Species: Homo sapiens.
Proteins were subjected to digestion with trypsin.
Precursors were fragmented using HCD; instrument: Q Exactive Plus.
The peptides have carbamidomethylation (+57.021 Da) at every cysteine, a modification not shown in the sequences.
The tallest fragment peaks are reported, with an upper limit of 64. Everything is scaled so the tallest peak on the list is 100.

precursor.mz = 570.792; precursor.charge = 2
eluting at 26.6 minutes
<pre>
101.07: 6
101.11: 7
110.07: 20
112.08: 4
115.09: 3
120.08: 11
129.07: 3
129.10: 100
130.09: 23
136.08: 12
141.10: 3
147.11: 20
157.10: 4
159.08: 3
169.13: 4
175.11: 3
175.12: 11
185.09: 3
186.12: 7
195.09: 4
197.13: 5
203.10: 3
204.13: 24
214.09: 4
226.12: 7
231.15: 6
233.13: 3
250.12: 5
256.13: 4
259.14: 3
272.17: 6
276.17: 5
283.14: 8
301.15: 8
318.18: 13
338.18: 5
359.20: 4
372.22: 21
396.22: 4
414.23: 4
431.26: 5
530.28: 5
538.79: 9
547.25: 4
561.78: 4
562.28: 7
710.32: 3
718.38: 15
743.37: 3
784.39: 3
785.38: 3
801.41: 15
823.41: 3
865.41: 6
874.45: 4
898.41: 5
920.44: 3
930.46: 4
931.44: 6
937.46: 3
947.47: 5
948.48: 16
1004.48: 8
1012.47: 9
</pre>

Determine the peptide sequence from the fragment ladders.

The precursor ion at m/z 570.792 carries charge 2+, so its neutral mass is 1139.569 Da.

y ions read from the C-terminal end; the starting point is water plus a proton (19.018):
y1 147.11: +128.09 = K
y2 204.13: +57.02 = G
y3 318.18: +114.05 = N
y4 431.26: +113.08 = L/I
y(n) 718.38: +287.12 = tentatively T + W, order unknown
y(n) 865.41: +147.03 = M(+15.99)
y(n) 1012.47: +147.06 = F
Subtract the last y ion from the whole peptide (MH+): 128.11 = K

Starting from a proton (1.007), the b series reads from the N-terminus:
b2 276.17: +275.16 = tentatively F + K, order unknown
b(n) 710.32: +434.15 = a gap (residues unknown)
b(n) 823.41: +113.09 = L/I
b(n) 937.46: +114.05 = N
From the last b ion up to MH+ less water: 185.11 = tentatively G + K, order unknown

That gives KFM[Oxidation][287.12]LNGK; these steps do not settle the rest. L = Leu or Ile.

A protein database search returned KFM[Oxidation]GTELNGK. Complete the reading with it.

287.12: GTE, 287.112 by calculation
The peptide's calculated mass is 1139.564 Da.

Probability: 99%
Assigned peaks: 147.11 y1+ | 204.13 y2+ | 318.18 y3+ | 431.26 y4+ | 718.38 y7+ | 865.41 y8+ | 1012.47 y9+ | 276.17 b2+ | 710.32 b6+ | 823.41 b7+ | 937.46 b8+ | 129.10 y1-H2O+ | 130.09 y1-NH3+ | 186.12 y2-H2O+ | 301.15 y3-NH3+ | 414.23 y4-NH3+ | 801.41 y8-CH4SO+ | 948.48 y9-CH4SO+ | 259.14 b2-NH3+ | 101.11 a1+ | 538.79 prec-CH4SO++ | 561.78 prec-H2O++ | 562.28 prec-NH3++ | 120.08 immonium F